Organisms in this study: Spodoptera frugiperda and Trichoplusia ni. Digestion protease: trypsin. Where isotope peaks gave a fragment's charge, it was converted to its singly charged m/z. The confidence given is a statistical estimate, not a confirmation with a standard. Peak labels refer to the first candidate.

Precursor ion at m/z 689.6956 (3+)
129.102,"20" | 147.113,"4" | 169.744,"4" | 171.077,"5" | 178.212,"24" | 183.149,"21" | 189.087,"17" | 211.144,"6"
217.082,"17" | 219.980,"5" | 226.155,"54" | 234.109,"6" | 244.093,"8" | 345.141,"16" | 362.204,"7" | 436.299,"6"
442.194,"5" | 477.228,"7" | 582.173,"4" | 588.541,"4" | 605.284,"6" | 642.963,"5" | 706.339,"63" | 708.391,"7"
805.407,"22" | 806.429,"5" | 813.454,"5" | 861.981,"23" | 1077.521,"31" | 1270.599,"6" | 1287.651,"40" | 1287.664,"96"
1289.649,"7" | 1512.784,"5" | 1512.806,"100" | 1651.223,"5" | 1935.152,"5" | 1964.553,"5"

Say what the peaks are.
1512.81 → y_14
706.34 → y_6
226.16 → int. PK
1287.65 → y_12
1077.52 → y_10
861.98 → y_16^2
805.41 → y_7
183.15 → int. PI-CO
129.10 → y_1-H2O
217.08 → b_2
189.09 → a_2
345.14 → b_3
244.09 → int. DQ
477.23 → y_4
362.20 → y_3
211.14 → int. PI
605.28 → y_5
813.45 → y_15^2
442.19 → b_4
147.11 → y_1

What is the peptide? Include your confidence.
  TDQPIPKPIGSQVTQDSQK - very high, 99%

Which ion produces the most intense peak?
Ion: y_14. m/z: 1512.806. Corresponds to the last 14 residues (PKPIGSQVTQDSQK), charge 1+.

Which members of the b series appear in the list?
b2, b3 and b4.

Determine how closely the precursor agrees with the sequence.
The expected m/z is 689.6954, making the error +0.3 ppm.